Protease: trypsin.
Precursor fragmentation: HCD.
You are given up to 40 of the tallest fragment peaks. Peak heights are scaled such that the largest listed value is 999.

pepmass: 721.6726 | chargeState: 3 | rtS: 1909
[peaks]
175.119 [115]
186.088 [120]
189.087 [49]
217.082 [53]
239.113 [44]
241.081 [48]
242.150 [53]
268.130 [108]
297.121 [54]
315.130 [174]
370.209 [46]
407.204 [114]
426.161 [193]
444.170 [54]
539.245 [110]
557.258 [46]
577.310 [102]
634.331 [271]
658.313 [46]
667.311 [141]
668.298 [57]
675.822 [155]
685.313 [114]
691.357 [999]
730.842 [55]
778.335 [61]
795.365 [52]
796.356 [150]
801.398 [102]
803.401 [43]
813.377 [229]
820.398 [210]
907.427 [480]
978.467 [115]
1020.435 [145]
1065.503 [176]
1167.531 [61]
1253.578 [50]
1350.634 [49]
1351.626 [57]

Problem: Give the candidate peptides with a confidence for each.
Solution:
- EEGQLQQPSTSASEGGGLMTR, very high

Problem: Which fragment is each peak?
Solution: y1 at 175.119, internal-GQ at 186.088, internal-ST at 189.087, internal-SE at 217.082, b2-18 at 241.081, internal-QL at 242.150, internal-EGQ-18 at 297.121, internal-EGQ at 315.130, internal-QLQ at 370.209, y3 at 407.204, b4-18 at 426.161, b4 at 444.170, b5-18 at 539.245, b5 at 557.258, y5 at 577.310, y6 at 634.331, b6-18 at 667.311, b6-17 at 668.298, y14(2+) at 675.822, b6 at 685.313, y7 at 691.357, y15-18(2+) at 730.842, b7-18 at 795.365, b7-17 at 796.356, b7 at 813.377, y8 at 820.398, y9 at 907.427, y10 at 978.467, y11 at 1065.503, b11-18 at 1167.531, y13 at 1253.578, y14 at 1350.634, y14 13C at 1351.626